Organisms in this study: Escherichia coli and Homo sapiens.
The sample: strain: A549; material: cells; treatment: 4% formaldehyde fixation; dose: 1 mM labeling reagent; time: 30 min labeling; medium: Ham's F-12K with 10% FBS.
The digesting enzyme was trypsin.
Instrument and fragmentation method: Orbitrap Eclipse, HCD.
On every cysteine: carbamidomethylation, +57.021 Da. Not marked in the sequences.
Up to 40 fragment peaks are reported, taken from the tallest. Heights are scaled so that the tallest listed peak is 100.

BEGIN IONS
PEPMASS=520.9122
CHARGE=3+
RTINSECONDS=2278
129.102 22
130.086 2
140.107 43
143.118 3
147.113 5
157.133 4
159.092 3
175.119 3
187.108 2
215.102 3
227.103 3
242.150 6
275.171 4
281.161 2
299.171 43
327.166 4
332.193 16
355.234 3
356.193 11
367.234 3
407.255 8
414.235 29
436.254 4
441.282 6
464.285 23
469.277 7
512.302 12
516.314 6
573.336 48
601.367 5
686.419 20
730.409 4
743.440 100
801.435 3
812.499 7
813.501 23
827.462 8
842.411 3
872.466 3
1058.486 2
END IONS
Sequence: KGMWSEGN(deam)GSHTIR
Est. probability: 35%
Alternative assignments: NEEDDPIM(ox)VAVNAK (15%); something unlisted (50%)
Precursor neutral mass: 1559.715 Da
Matched peaks (top candidate):
- y1, 175.119
- y8, 842.411
- y10, 1058.486
- y6-NH3^2+, 327.166
- imm(W), 159.092